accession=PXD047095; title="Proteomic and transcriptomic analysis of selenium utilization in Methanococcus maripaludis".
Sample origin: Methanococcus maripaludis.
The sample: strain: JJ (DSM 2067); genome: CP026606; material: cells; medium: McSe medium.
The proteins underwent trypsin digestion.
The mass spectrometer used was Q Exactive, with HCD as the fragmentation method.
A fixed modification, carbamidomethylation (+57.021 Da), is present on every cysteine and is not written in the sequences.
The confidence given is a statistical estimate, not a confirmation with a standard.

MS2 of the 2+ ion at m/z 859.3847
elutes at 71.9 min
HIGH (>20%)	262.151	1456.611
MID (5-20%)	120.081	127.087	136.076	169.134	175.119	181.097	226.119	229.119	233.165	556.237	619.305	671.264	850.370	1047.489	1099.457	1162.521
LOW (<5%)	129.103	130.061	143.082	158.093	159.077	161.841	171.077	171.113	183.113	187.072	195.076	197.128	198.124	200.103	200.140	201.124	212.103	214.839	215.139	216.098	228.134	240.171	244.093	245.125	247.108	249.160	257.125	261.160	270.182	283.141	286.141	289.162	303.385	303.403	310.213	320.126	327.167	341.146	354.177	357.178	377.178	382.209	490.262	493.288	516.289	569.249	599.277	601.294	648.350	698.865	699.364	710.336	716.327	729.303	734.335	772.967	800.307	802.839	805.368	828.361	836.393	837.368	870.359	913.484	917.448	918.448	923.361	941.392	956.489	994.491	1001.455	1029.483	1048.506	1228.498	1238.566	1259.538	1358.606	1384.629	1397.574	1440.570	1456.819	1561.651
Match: IFTGDDELADELDSR with a sodium ion in place of a proton (+21.982 Da) (unlocalised) - 90%
Fragment annotation:
- y1, 175.119
- y2, 262.151
- y3, 377.178
- y4, 490.262
- y5, 619.305
- y6, 734.335
- y7, 805.368
- y8, 918.448
- y9, 1047.489
- y10, 1162.521
- y13^2+, 729.303
- y14^2+, 802.839
- b2, 261.160
- b5, 556.237
- b6, 671.264
- b7, 800.307
- b10, 1099.457
- b11, 1228.498
- b13, 1456.611
- y1-NH3, 158.093
- y2-NH3, 245.125
- y5-H2O, 601.294
- y6-H2O, 716.327
- y9-H2O, 1029.483
- y13-NH3, 1440.570
- a2, 233.165
- precursor-H2O^2+, 850.370
- int TG, 159.077
- int AD, 187.072
- int LD-CO, 201.124
- int LD, 229.119
- imm F, 120.081